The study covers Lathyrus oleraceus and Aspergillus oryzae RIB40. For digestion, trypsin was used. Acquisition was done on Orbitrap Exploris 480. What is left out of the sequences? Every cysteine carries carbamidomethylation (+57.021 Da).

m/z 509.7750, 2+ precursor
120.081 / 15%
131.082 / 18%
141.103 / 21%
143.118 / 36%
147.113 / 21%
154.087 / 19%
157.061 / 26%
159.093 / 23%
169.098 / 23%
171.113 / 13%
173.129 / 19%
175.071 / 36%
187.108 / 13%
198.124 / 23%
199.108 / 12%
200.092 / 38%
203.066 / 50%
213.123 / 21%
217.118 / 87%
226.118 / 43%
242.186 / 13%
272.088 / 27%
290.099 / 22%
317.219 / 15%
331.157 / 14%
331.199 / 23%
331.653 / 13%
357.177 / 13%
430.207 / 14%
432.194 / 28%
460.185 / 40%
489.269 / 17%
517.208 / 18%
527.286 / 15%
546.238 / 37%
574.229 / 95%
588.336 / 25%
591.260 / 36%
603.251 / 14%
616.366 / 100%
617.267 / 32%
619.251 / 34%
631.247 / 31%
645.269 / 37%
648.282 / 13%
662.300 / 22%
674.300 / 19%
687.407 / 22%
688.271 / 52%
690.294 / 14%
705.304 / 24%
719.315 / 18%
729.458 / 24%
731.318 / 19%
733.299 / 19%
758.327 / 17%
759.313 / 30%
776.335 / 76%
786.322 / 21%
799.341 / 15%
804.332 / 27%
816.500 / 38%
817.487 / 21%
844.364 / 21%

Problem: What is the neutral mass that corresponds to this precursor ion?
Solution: 1017.535 Da, i.e. (m/z − 1.00728) × 2.

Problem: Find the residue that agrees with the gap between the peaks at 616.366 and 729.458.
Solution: The gap is 113.092, which matches leucine or isoleucine (L/I), residue mass 113.084.

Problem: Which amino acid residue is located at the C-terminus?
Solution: It is lysine (K).

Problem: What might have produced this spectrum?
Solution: SDSLGLEGLK
Confidence: very high, 98%
Alternative assignments: none in contention

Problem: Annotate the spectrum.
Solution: 147.113 (y1); 317.219 (y3); 616.366 (y6); 729.458 (y7); 203.066 (b2); 290.099 (b3); 242.186 (y2-H2O); 272.088 (b3-H2O); 175.071 (a2)

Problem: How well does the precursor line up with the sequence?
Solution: Calculated m/z 509.7744 implies an error of +1.2 ppm.

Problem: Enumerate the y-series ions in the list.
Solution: y1, y3, y6 and y7.

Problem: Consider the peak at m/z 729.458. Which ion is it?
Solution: m/z 729.458 is y7: the last 7 residues (LGLEGLK), charge 1+.